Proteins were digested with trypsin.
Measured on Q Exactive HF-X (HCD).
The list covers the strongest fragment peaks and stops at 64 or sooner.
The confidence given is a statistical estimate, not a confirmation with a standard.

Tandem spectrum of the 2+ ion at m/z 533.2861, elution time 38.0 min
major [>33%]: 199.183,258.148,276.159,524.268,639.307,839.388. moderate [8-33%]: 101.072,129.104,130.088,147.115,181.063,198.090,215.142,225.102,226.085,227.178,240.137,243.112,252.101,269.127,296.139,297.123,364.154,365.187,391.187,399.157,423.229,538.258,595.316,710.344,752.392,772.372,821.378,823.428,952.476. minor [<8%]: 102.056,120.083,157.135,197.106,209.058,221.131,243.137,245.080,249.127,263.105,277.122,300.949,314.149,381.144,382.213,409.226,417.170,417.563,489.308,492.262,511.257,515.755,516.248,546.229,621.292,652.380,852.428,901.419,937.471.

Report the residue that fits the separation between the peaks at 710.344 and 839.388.
The gap comes to 129.044. The residue that fits is glutamate (E), residue mass 129.043.

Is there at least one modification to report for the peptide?
No modification to report.

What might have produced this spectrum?
IIEDATFEK
Match confidence: 0.99
Other contenders: none in contention

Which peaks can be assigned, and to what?
199.183,a2
839.388,y7
276.159,y2
258.148,y2-H2O
147.115,y1
227.178,b2
129.104,y1-H2O
952.476,y8
710.344,y6
595.316,y5
423.229,y3
821.378,y7-H2O
130.088,y1-NH3
215.142,int(IE-CO)
120.083,F immonium
249.127,int(TF)
417.170,int(EDAT)
102.056,E immonium
245.080,int(ED)
243.137,int(IE)
221.131,int(TF-CO)
277.122,int(FE)
Another precursor seems to contribute: QNALTFDEK [z=2] - b2 243.112, b3 314.149, y3 391.187, y4 538.258, y5 639.307, y6 752.392, y7 823.428, y8 937.471